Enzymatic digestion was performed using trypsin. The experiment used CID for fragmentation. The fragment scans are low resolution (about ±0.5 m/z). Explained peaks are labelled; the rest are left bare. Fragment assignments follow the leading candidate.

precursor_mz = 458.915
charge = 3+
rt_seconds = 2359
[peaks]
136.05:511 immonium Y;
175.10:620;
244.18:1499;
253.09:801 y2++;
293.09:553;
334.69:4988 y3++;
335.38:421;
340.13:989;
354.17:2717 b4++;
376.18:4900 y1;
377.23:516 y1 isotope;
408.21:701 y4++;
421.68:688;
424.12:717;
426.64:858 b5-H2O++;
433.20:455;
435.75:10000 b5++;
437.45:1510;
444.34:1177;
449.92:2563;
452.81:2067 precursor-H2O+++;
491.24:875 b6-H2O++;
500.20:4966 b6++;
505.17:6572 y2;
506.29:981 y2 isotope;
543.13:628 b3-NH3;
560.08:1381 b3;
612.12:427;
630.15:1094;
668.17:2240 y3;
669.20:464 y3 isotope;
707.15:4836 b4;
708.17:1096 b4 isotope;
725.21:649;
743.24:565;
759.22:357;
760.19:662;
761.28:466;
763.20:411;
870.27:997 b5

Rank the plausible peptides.
- [TMT6plex]-SQDFYEK[TMT6plex]: very likely, 90%

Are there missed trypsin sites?
Missed sites: 0.